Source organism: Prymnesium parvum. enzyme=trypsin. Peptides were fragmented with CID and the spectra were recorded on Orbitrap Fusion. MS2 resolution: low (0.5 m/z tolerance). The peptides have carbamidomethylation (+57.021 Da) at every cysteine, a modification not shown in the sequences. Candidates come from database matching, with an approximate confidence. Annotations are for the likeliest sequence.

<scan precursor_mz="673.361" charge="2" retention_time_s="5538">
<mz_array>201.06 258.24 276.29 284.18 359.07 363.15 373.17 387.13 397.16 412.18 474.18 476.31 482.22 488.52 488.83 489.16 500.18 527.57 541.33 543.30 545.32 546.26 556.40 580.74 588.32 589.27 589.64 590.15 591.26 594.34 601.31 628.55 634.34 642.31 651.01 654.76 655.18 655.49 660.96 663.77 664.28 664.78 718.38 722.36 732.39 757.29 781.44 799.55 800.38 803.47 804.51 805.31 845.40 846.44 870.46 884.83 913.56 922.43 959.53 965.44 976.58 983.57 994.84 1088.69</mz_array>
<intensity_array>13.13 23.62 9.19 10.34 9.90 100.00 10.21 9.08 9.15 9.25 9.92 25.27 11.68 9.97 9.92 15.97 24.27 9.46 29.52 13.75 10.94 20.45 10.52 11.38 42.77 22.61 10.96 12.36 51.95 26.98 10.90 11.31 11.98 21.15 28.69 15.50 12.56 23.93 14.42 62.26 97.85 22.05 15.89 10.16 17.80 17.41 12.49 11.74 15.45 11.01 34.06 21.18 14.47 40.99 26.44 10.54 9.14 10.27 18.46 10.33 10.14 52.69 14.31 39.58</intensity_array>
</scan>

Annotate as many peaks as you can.
y2 +EK 276.29, y3 +S 363.15, y4 +L 476.31, y6 +EL 718.38, y7 +Q 846.44, y8 +L 959.53, y9 +E 1088.69, y10++ +V 594.34, b3 +SAV 258.24, b4 +E 387.13, b5 +L 500.18, b7 +QE 757.29, b8 +L 870.46, b9 +L 983.57, b5-H2O 482.22, b9-H2O 965.44, parent-H2O++ 664.28

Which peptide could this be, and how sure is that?
SAVELQELLSEK (high)

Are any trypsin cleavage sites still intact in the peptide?
Missed sites: 0.

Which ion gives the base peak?
m/z 363.15 is y3: the last 3 residues (SEK), charge 1+.

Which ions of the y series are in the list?
y2, y3, y4, y6, y7, y8, y9 and y10.

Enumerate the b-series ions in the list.
b3, b4, b5, b7, b8 and b9.